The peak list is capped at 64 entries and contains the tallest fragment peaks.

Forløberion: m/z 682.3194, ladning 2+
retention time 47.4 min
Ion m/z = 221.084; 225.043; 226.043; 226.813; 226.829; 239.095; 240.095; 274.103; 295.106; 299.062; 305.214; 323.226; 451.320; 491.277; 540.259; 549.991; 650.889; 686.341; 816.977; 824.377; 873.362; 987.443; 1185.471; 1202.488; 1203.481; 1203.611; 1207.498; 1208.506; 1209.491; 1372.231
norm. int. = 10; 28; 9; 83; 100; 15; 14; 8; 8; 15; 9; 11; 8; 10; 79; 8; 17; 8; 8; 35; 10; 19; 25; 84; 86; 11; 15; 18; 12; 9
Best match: [TMTpro]-GESMDYMAR, 90%
Formula: C50[13C]7H91N13[15N]2O19S2
Mass error: +0.7 ppm
Intensity explained: 21%
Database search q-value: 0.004
Taxon: Bdellovibrio bacteriovorus
Order taken from the database: G1-E2, S3-D5, M7-R9
Peak labels: 305.214 [cleaved tag]; 491.277 [b(2)]; 540.259 [y(4)]; 824.377 [b(5)]; 873.362 [y(7)]; 987.443 [b(6)]

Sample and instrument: The biological source of the sample is Bdellovibrio bacteriovorus HD100. Sample conditions: strain: HD100 and K-12 MG1655; material: cell pellet; genotype: wild type; medium: Ca/HEPES buffer. The protease here was trypsin. The peptides were measured on Orbitrap Fusion Lumos.